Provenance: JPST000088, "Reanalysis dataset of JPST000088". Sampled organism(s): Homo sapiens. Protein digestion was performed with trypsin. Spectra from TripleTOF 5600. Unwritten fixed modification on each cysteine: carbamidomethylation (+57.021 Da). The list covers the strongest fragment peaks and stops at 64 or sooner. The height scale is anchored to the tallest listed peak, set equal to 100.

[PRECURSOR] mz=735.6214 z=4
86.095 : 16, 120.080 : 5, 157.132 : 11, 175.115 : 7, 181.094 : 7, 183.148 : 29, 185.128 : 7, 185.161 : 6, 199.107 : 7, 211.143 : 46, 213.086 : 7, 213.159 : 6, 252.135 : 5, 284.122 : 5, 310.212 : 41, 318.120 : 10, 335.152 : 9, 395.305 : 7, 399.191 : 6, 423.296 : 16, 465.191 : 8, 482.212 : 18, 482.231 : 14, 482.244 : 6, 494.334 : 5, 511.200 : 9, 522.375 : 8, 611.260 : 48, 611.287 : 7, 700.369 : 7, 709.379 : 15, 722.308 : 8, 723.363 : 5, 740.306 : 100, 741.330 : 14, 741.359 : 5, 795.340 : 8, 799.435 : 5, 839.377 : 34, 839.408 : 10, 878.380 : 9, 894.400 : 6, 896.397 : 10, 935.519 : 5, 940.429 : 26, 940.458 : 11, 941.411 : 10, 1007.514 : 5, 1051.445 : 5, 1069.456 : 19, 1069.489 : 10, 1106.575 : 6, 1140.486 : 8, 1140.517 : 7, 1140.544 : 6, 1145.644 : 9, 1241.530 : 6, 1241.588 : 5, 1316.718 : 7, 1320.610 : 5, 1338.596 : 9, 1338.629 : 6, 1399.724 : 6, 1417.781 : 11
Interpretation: AIPLVLVSGNHDIGNTPTAETVEEFCR
Probability: 0.90
Elemental formula: C127H203N35O43S
Precursor error: +2.4 ppm
Intensity explained: 62%
Cleavages seen: 12 of 26
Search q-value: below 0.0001
Stretches of unproven order: A1-I2, P3-V5, L6-T16, C26-R27
Assignments: 86.095 (immonium L/I); 120.080 (immonium F); 157.132 (a2); 183.148 (internal-IP-CO); 185.128 (b2); 199.107 (internal-TP); 211.143 (internal-IP); 213.159 (internal-LV); 310.212 (internal-PLV); 318.120 (y2-NH3); 335.152 (y2); 423.296 (internal-IPLV); 465.191 (y3-NH3); 482.212 (y3); 494.334 (b5); 611.260 (y4); 740.306 (y5); 839.377 (y6); 940.429 (y7); 1051.445 (y8-H2O); 1069.456 (y8); 1140.486 (y9); 1241.530 (y10); 1320.610 (y11-H2O); 1338.596 (y11)